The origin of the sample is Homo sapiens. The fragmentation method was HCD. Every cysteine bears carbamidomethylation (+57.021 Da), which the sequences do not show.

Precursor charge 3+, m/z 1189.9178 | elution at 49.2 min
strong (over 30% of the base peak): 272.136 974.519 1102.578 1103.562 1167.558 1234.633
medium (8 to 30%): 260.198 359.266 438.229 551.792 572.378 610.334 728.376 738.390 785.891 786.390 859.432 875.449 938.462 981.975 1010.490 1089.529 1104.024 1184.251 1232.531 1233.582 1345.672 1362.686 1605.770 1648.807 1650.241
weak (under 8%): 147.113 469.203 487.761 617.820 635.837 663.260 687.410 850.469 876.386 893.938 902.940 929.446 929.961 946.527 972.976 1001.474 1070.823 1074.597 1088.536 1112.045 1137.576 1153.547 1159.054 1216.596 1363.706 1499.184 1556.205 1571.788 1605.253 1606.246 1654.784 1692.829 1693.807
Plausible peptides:
- RDPAGLQHVQPAGQDFSASGWQPGTEYDNVVLK (prob. 99%)
Formula: C157H235N45O51 | Monoisotopic mass: 3566.7179 Da | Precursor mass error: +3.8 ppm | Explained intensity: 78% | Taxon: Homo sapiens | Measured neutral mass: 3566.732 Da
What each peak is:
y11: 1234.633
b22 2+: 1167.558
b10: 1102.578
b2: 272.136
b9: 974.519
b10 2+: 551.792
b7: 738.390
y23 2+: 1233.582
b15 2+ iso1: 786.390
b15 2+: 785.891
prec-NH3 3+: 1184.251
y5: 572.378
b8: 875.449
y2: 260.198
b20 2+: 1010.490
b18 2+: 938.462
b19 2+: 981.975
y3: 359.266
y31 2+: 1648.807
b8 2+: 438.229
y12-NH3: 1345.672
b16 2+: 859.432
b14 2+: 728.376
y12: 1362.686
b6: 610.334
b17 2+: 902.940
y10: 1137.576
a9: 946.527
b22-NH3 2+: 1159.054
y7: 850.469
y1: 147.113
y11 2+: 617.820
b9 2+: 487.761
y15: 1692.829
b12 2+: 635.837
b31 2+: 1654.784
b20-H2O 2+: 1001.474
b30 2+: 1605.253
b17-H2O 2+: 893.938
int. PAGQD: 469.203
y6: 687.410
int. PGTEYD: 663.260
b19-H2O 2+: 972.976
b18-H2O 2+: 929.446